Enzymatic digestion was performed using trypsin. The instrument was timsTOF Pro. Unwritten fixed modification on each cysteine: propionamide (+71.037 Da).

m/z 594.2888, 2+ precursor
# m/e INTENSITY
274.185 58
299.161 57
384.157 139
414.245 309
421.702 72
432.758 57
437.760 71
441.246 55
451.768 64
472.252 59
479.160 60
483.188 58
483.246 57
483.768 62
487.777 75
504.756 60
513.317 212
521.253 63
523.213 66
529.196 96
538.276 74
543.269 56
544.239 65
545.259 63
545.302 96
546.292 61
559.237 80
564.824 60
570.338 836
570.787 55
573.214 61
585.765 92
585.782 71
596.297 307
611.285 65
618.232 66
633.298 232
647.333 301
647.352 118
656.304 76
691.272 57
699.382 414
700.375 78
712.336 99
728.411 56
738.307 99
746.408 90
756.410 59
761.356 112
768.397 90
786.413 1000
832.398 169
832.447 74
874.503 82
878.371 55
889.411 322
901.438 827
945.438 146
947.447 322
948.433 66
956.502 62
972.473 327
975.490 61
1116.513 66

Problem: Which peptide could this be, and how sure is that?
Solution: AGSADSEGVAAPR
Estimated confidence: 99%
Lower-ranked matches: none in contention

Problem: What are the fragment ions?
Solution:
* 414.245 = y_4
* 513.317 = y_5
* 570.338 = y_6
* 699.382 = y_7
* 786.413 = y_8
* 901.438 = y_9
* 972.473 = y_10
* 1116.513 = y_12
* 618.232 = b_7
* 768.397 = y_8-H2O
* 521.253 = y_11-H2O++
* 384.157 = b_5-H2O
* 585.765 = prec-NH3++

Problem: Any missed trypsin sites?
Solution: Missed cleavages: none.